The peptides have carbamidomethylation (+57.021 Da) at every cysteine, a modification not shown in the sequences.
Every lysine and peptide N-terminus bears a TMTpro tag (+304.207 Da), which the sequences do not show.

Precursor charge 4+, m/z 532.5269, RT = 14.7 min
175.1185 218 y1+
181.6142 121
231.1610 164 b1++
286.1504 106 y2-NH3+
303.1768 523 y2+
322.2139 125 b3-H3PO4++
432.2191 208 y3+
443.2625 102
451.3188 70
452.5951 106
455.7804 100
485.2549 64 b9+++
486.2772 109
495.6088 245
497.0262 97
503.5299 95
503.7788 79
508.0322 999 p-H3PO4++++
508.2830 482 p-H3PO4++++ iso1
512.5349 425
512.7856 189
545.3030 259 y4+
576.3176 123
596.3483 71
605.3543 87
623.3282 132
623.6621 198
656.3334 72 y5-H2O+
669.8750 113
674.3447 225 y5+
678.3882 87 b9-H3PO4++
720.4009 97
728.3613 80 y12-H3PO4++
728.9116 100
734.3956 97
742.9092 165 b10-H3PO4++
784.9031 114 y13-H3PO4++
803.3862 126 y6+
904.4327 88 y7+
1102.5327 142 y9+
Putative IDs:
1. RLS(+79.97)QRPTTEELEQR [98%]
Elemental formula: C79[13C]7H149N26[15N]2O32P
Monoisotopic mass: 2126.0806 Da
Precursor error: -1.0 ppm
Matched intensity: 61%
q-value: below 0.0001
From protein: Phosphatase and actin regulator 2 (PHACTR2, O75167)
Precursor neutral mass: 2126.078 Da
Order taken from the database: L2-R5, P6-T7

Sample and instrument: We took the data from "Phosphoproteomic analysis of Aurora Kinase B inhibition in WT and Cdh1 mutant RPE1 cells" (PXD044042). The sample under study is from Homo sapiens. Recorded for this sample: strain: RPE1; material: cells; tmt mix: wild type and Cdh1 mutant, barasertib and untreated. Protease: trypsin. Which instrument and fragmentation? Orbitrap Eclipse and HCD.